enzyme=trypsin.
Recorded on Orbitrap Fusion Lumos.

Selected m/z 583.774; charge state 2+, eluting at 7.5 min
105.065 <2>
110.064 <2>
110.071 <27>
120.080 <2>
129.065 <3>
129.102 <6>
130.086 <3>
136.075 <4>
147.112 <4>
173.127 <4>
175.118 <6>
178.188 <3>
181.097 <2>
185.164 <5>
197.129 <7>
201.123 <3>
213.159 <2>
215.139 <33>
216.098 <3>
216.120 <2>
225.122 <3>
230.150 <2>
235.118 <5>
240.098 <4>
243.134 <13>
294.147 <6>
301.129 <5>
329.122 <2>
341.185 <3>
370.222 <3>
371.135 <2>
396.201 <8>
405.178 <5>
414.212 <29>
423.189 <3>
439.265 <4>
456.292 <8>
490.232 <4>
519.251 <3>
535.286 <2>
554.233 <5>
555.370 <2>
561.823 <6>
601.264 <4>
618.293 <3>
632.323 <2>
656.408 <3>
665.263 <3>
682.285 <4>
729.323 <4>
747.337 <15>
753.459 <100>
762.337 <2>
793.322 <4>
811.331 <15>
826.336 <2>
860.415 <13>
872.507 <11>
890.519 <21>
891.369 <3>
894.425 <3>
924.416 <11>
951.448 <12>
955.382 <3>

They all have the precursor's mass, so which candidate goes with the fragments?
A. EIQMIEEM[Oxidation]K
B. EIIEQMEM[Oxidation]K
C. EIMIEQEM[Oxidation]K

Choice B, EIIEQMEM[Oxidation]K.

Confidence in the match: very high, 99%
Assignments: {"a(2)": 215.139, "y(6)": 811.331, "y(6)-CH4SO": 747.337, "b(2)": 243.134, "y(7)-CH4SO": 860.415, "y(7)": 924.416, "y(1)-H2O": 129.102, "y(2)": 294.147, "y(4)": 554.233, "y(3)-H2O": 405.178, "y(4)-CH4SO": 490.232, "y(1)": 147.112, "y(5)": 682.285, "y(6)-H2O": 793.322, "y(1)-NH3": 130.086, "y(5)-NH3": 665.263, "b(2)-H2O": 225.122, "y(3)": 423.189, "y(5)-CH4SO": 618.293, "y(8)++": 519.251, "y(2)-CH4SO": 230.150}